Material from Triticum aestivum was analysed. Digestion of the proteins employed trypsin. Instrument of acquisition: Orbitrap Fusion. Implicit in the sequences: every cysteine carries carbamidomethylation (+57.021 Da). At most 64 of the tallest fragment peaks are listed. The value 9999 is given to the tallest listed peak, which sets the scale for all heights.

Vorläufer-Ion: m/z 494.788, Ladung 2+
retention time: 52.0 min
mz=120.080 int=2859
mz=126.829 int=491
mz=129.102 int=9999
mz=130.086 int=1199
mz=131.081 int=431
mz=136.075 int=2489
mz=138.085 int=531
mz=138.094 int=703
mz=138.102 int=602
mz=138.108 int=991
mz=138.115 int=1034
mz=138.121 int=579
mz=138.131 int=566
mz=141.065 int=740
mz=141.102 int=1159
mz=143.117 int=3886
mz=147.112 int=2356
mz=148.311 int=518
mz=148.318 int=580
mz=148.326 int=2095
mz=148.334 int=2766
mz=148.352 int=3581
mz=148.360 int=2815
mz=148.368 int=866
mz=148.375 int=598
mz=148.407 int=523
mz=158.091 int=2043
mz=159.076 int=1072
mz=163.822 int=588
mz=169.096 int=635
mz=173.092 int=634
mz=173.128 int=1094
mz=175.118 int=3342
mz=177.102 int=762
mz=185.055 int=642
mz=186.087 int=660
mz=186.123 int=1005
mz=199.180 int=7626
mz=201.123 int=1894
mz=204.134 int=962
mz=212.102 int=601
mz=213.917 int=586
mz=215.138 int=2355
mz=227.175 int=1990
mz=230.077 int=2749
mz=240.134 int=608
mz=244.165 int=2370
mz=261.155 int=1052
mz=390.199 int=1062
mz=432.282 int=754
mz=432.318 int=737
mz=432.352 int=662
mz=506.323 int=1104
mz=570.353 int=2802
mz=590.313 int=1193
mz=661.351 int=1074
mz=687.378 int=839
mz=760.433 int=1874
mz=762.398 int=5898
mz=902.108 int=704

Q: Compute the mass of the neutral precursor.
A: It comes to 987.561 Da, via (m/z − 1.00728) × 2.

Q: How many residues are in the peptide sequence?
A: A total of 10 residues.

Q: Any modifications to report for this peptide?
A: No, none.

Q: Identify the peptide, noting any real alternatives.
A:
  LITATVADGK (99%)

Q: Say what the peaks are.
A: y1-H2O at 129.102 | y1-NH3 at 130.086 | y1 at 147.112 | y2-H2O at 186.123 | a2 at 199.180 | y2 at 204.134 | b2 at 227.175 | y4 at 390.199 | y6 at 590.313 | y7 at 661.351 | y8 at 762.398

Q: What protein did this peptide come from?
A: Oxygen-evolving enhancer protein 2, chloroplastic (PSBP, Q00434), residues 219 to 228; number of other genes with the same peptide: 5.

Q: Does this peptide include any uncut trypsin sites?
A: Missed cleavages: none.

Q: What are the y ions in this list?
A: y1, y2, y4, y6, y7 and y8.

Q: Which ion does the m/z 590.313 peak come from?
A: m/z 590.313, ion y6, the last 6 residues (TVADGK), charge 1+.